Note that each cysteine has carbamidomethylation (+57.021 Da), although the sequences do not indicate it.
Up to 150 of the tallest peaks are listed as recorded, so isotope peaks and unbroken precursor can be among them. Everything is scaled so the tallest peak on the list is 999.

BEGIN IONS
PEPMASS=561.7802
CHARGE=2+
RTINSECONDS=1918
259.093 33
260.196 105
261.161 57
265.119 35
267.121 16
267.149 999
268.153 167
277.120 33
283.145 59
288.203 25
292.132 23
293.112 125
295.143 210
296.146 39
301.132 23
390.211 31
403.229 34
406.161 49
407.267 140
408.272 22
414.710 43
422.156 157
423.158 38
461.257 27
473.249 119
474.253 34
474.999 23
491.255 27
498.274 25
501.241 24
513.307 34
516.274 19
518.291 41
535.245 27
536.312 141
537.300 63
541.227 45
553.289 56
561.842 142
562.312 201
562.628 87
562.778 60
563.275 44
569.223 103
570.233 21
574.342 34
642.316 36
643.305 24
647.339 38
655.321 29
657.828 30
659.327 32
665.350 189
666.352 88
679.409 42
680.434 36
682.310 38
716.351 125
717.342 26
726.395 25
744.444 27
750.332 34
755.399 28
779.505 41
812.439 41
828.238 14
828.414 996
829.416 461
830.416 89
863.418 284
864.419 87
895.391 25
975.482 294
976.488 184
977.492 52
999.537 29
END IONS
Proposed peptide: FFYEEFLK - very strong, 99%
Modified residues: none; Chemical formula: C58H75N9O14; Mass error: +2.2 ppm; Share of listed intensity explained: 67%; Backbone bonds with an ion: 6 of 7; Protein's organism: Myxococcus xanthus; Order not fixed by the main ion series: L7-K8
Interpreted peaks:
260.196	y2
407.267	y3
536.312	y4
665.350	y5
828.414	y6
414.710	y6++
975.482	y7
295.143	b2
518.291	y4-H2O
647.339	y5-H2O
267.149	a2
259.093	EE internal
265.119	YE-CO internal
277.120	EF internal
293.112	YE internal
406.161	EEF internal
422.156	YEE internal
569.223	FYEE internal
268.153	a2 M+1
296.146	b2 M+1
408.272	y3 M+1
423.158	YEE internal M+1
666.352	y5 M+1
829.416	y6 M+1
830.416	y6 M+2
976.488	y7 M+1
977.492	y7 M+2
Probably co-isolated: FIFGWPNSR, 2+, precursor 562.29. Ions: b2 261.161, y4 473.249, y5 659.327, y6 716.351, y7 863.418

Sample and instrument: Species: Myxococcus xanthus DK 1622. Sample conditions: strain: DK1622 background; material: cells. Digestion protease: trypsin. Instrument: Orbitrap Exploris 480, HCD.